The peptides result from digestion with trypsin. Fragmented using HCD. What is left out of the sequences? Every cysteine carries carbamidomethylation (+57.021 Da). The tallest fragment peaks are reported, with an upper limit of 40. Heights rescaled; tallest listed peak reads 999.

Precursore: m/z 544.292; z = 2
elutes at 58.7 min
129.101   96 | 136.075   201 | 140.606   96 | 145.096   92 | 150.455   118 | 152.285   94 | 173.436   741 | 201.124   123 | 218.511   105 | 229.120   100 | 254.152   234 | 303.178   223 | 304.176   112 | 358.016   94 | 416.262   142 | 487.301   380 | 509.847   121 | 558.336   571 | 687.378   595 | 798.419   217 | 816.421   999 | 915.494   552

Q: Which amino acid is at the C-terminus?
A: Arginine (R).

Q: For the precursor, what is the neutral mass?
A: Neutral mass = 2 × (m/z − 1.00728) = 1086.569 Da.

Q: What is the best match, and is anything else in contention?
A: ATVEEAALGAR, confident, 99%

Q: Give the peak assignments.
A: y3 (303.178), y4 (416.262), y5 (487.301), y6 (558.336), y7 (687.378), y8 (816.421), y9 (915.494), y8-H2O (798.419), b3-H2O (254.152), a2 (145.096), internal TV (201.124), internal VE (229.120)

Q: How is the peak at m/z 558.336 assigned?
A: Ion y6 is the peak at m/z 558.336: the last 6 residues (AALGAR), charge 1+.

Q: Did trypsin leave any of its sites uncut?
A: No, none.

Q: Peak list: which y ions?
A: y3, y4, y5, y6, y7, y8 and y9.

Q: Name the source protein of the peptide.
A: Golgi associated RAB2 interactor family member 4 (Garin4, B7XG49), residues 312 to 322.